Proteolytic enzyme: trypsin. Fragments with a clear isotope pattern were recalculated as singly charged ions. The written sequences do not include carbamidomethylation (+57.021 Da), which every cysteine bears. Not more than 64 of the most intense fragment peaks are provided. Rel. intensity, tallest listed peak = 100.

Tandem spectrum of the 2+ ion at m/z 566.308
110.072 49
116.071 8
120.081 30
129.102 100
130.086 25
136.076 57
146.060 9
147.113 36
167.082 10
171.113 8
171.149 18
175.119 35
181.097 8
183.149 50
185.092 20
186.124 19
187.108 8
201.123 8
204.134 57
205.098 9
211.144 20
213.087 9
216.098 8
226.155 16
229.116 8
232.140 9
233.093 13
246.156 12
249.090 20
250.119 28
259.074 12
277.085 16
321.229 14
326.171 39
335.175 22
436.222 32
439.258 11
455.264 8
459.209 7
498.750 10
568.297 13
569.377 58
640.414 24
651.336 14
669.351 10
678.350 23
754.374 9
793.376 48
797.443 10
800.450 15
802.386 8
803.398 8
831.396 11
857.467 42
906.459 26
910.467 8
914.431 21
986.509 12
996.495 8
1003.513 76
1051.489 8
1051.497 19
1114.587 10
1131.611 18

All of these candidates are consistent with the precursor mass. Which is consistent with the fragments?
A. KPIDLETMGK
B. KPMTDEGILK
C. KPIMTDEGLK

It is A, KPIDLETMGK. Per candidate, the matched b and y ions number 10 for A, 4 for B and 5 for C.

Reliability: very strong, 99%
Identified fragments:
129.102: y(1)-H2O
1003.513: y(9)
204.134: y(2)
793.376: y(7)
326.171: internal PID
147.113: y(1)
436.222: y(4)
906.459: y(8)
130.086: y(1)-NH3
678.350: y(6)
335.175: y(3)
186.124: y(2)-H2O
1131.611: prec
226.155: b(2)
321.229: b(3)-H2O
568.297: internal PIDLE
439.258: internal PIDL
797.443: b(7)
910.467: b(8)-H2O
187.108: y(2)-NH3
459.209: internal DLET